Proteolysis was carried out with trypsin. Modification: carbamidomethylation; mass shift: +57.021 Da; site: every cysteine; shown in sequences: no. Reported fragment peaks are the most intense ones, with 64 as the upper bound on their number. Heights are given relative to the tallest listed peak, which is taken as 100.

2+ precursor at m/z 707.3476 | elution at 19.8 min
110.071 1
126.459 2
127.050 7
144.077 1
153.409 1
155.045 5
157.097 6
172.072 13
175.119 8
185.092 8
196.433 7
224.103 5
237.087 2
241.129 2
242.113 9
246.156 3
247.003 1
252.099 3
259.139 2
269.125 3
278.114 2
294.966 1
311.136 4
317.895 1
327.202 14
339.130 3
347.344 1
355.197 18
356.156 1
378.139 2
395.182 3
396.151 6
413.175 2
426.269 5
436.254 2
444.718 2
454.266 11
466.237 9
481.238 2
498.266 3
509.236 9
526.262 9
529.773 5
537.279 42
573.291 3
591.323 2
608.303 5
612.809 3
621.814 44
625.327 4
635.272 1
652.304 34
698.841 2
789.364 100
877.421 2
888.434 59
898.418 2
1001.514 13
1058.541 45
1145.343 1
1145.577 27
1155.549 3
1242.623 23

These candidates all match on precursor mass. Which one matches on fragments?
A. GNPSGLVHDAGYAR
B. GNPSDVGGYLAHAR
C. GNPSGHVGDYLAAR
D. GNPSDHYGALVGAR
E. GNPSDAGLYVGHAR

Choose A, GNPSGLVHDAGYAR. Matches among the b and y ions: 23 for A, 11 for B, 13 for C, 11 for D and 11 for E.

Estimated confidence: high
Marked peaks: 175.119 = y1; 246.156 = y2; 466.237 = y4; 537.279 = y5; 652.304 = y6; 789.364 = y7; 395.182 = y7++; 888.434 = y8; 444.718 = y8++; 1001.514 = y9; 1058.541 = y10; 529.773 = y10++; 1145.577 = y11; 573.291 = y11++; 1242.623 = y12; 621.814 = y12++; 172.072 = b2; 269.125 = b3; 356.156 = b4; 413.175 = b5; 526.262 = b6; 625.327 = b7; 877.421 = b9; 635.272 = y6-NH3; 612.809 = y12-H2O++; 155.045 = b2-NH3; 252.099 = b3-NH3; 339.130 = b4-NH3; 396.151 = b5-NH3; 509.236 = b6-NH3; 608.303 = b7-NH3; 144.077 = a2; 241.129 = a3; 498.266 = a6; 698.841 = parent-NH3++; 157.097 = int(PS-CO); 185.092 = int(PS); 224.103 = int(PSG-H2O); 242.113 = int(PSG); 355.197 = int(PSGL); 454.266 = int(PSGLV); 591.323 = int(PSGLVH); 110.071 = imm(H)